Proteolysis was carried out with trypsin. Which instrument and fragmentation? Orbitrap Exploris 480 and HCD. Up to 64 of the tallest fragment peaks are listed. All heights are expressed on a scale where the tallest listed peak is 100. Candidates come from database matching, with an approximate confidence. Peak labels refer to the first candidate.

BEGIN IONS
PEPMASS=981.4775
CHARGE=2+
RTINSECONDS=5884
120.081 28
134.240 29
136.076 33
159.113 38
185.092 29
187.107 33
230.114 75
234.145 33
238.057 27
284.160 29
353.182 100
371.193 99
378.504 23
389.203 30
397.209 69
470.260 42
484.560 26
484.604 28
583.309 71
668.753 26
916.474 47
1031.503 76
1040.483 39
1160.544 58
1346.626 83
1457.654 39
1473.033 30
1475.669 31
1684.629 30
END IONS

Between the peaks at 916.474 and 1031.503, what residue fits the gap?
Gap of 115.029 observed, consistent with residue mass 115.027 for asparagine (N) with deamidation.

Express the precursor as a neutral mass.
Subtract 1.00728 from the m/z and multiply the result by 2: 1960.940 Da.

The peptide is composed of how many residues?
17 residues long.

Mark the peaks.
* 234.15 = y2 +SK
* 397.21 = y3 +Y
* 583.31 = y5 +SV
* 916.47 = y8 +SFV
* 1031.50 = y9 +N(deam)
* 1160.54 = y10 +E
* 1346.63 = y11 +W
* 187.11 = b2 +SV
* 389.20 = b4 +TT
* 1457.65 = y12-NH3
* 371.19 = b4-H2O
* 470.26 = b5-H2O
* 159.11 = a2
* 120.08 = immonium F
* 136.08 = immonium Y

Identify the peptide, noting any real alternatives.
SVTTVQWEN(deam)SFVSVYSK (0.99)

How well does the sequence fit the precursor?
The theoretical value, m/z 981.4782, yields a relative error of -0.7 ppm.

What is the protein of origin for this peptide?
Pre-mRNA-processing-splicing factor 8 (PRPF8, Q6P2Q9), residues 1164 to 1180.

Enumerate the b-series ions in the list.
b2 and b4.

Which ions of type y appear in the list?
y2, y3, y5, y8, y9, y10 and y11.